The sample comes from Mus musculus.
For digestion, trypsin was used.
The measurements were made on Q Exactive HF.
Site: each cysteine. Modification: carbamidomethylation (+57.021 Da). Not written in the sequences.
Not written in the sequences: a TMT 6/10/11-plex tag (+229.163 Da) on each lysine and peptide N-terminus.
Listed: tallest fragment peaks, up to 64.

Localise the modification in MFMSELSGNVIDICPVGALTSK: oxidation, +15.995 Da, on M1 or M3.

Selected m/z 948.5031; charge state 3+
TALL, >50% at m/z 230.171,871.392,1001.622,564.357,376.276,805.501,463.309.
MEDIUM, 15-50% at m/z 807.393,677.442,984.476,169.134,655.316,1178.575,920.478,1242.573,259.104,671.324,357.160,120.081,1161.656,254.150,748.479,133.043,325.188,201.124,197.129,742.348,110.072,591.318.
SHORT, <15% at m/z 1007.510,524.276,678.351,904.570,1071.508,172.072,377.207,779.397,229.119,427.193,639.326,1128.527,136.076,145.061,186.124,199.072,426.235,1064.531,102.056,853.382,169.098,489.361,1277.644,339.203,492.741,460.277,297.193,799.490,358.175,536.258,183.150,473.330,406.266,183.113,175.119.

Putting the modification on M1 matches b1 at 377.207 and b2 at 524.276; putting it on M3 does not. M1 bears the modification, and the peptide is M[+15.9949]FMSELSGNVIDICPVGALTSK.

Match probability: 99%
Matched peaks:
- y1, 376.276
- y2, 463.309
- y3, 564.357
- y4, 677.442
- y5, 748.479
- y6, 805.501
- y7, 904.570
- y8, 1001.622
- y9, 1161.656
- b1, 377.207
- b2, 524.276
- b3, 655.316
- b4, 742.348
- b5, 871.392
- b6, 984.476
- b7, 1071.508
- b8, 1128.527
- b9, 1242.573
- b2-CH4SO, 460.277
- b3-CH4SO, 591.318
- b4-CH4SO, 678.351
- b5-CH4SO, 807.393
- b5-H2O, 853.382
- b6-CH4SO, 920.478
- b7-CH4SO, 1007.510
- b8-CH4SO, 1064.531
- b9-CH4SO, 1178.575
- b10-CH4SO, 1277.644
- int SG, 145.061
- int PV-CO, 169.134
- int GN, 172.072
- int LS-H2O, 183.113
- int PV, 197.129
- int LS, 201.124
- int ID, 229.119
- int PVG, 254.150
- int SGN, 259.104
- int PVGA, 325.188
- int CPV, 357.160
- int SGNV, 358.175
- immonium E, 102.056
- immonium F, 120.081
- immonium C(cam), 133.043
- whole tag, 230.171